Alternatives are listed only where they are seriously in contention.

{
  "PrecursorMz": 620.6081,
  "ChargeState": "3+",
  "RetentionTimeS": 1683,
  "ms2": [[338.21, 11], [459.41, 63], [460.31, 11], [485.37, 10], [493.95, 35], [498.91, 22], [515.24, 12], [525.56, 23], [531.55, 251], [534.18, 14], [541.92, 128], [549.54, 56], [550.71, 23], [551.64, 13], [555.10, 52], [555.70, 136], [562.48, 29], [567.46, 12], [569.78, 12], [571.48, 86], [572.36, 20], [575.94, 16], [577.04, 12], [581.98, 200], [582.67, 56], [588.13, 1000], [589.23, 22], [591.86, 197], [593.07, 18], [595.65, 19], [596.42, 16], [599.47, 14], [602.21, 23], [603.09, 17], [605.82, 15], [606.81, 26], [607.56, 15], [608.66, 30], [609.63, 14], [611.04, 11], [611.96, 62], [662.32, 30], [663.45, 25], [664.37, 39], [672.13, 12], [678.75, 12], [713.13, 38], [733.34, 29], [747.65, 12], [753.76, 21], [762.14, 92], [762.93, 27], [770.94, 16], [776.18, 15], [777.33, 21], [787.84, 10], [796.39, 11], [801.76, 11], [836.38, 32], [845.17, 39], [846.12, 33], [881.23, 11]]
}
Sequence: VAS(+79.97)PVNKS(+79.97)PSAMQQQK
Estimated probability: 85%
Other contenders: VAS(+79.97)PVNKSPS(+79.97)AMQQQK (10%)
PTMs: phosphorylation on S3 and phosphorylation on S8; Formula: C71H124N22O30P2S; Theoretical neutral mass: 1858.8050 Da; Precursor mass error: -1.3 ppm; Matched intensity: 50%; Bond coverage: 5 of 15; Neutral mass: 1858.802 Da
Fragment assignments under the best match:
662.32,y5
733.34,y6
459.41,y8 2+
606.81,y10 2+
762.14,y13 2+
493.95,y9-H3PO4 2+
531.55,y4 or y14-H3PO4 3+
555.70,b10-NH3 2+ or b10-H2O 2+
588.13,p-H3PO4 3+

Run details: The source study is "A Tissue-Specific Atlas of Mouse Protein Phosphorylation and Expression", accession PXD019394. Sampled organism(s): Mus musculus. Recorded for this sample: run type: fraction series; material: testis; extract: phosphopeptides, SCX-IMAC enrichment; fraction: 5. Cleavage enzyme: trypsin. Precursors were fragmented using CID; instrument: LTQ Orbitrap. Expect fragment mass errors of up to 0.5 m/z.